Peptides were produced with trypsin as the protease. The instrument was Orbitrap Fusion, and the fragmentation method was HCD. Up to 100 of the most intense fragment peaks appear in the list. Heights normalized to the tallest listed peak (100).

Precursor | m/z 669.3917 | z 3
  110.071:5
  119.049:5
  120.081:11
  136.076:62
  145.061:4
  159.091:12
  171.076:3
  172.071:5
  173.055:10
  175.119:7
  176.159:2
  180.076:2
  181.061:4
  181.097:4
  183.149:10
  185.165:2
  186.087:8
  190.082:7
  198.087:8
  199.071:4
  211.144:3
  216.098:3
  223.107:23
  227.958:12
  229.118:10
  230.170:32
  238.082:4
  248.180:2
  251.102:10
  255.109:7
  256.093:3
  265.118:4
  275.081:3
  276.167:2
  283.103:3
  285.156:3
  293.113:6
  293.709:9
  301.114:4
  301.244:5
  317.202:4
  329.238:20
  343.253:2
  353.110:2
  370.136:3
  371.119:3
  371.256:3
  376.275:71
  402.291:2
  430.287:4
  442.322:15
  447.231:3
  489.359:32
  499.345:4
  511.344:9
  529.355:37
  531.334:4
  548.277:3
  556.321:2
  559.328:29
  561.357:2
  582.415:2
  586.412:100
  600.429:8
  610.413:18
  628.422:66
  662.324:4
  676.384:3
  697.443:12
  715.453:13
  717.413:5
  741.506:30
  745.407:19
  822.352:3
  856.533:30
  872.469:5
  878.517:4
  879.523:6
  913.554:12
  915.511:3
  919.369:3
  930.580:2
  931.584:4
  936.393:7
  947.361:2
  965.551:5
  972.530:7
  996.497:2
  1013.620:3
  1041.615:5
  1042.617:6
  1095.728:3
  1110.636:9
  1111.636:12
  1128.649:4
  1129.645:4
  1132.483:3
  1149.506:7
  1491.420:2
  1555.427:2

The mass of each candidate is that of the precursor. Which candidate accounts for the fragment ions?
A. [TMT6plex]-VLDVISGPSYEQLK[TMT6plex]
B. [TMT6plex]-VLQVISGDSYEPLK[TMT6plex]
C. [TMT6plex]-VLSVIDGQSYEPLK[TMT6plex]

[TMT6plex]-VLSVIDGQSYEPLK[TMT6plex], listed as C. Matched fragment ions of the b and y series: 6 for A, 11 for B and 16 for C.

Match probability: 99%
Assignments: 136.08 (immonium Y); 145.06 (internal-DG-28); 173.06 (internal-DG); 183.15 (internal-PL-28); 186.09 (internal-GQ); 198.09 (internal-QS-18); 211.14 (internal-PL); 216.10 (internal-QS); 223.11 (internal-SY-28); 229.12 (internal-ID); 230.17 (intact tag); 251.10 (internal-SY); 265.12 (internal-YE-28); 293.11 (internal-YE); 293.71 (y3^2); 301.11 (internal-DGQ); 301.24 (a1); 329.24 (b1); 376.28 (y1); 442.32 (b2); 489.36 (y2); 511.34 (b3-18); 529.36 (b3); 586.41 (y3); 600.43 (a4); 610.41 (b4-18); 628.42 (b4); 697.44 (y4-18); 715.45 (y4); 741.51 (b5); 856.53 (b6); 878.52 (y5); 913.55 (b7); 965.55 (y6); 1013.62 (a8); 1041.62 (b8); 1042.62 (b8 M+1); 1110.64 (b9-18); 1111.64 (b9-18 M+1); 1128.65 (b9); 1129.65 (b9 M+1)